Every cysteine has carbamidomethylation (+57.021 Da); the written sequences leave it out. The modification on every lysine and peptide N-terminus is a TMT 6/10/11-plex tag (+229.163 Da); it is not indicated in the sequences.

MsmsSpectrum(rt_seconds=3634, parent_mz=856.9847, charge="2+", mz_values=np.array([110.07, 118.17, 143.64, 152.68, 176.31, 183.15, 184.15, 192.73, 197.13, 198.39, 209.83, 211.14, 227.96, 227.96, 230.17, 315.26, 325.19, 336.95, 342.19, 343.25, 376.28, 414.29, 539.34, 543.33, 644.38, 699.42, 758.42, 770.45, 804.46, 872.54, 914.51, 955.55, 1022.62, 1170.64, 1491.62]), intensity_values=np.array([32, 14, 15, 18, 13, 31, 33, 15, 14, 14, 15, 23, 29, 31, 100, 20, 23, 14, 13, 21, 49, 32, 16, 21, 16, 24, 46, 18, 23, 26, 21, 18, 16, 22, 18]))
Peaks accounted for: tag ion 230.17 | a1 315.26 | b1 343.25 | y1 376.28 | b2 414.29 | y2 539.34 | b3 543.33 | b4 644.38 | b5 758.42 | b7 914.51 | y6 955.55 | y8 1170.64
Putative peptide: LAETNVGPYYK (confidence 99%)
Elemental formula: C74[13C]8H127N15[15N]2O22 | Calculated mass: 1711.9551 Da | Matched intensity: 45% | Backbone bonds with an ion: 8 of 10 | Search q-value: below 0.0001 | Source protein: N-alpha-acetyltransferase 40 (Naa40, Q9VAI4) | Residues: 63-73 | Observed mass: 1711.955 Da | Stretches of unproven order: V6-G7, P8-Y9

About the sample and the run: Source organism: Drosophila melanogaster. Recorded for this sample: material: embryos; time: 18-24 h after egg laying; extract: anti-HA immunoprecipitation; mixed conditions: BRWD3-HA IP and Oregon-R control IP, 3 replicates each. Proteins were digested with trypsin. Which instrument and fragmentation? Orbitrap Fusion and HCD.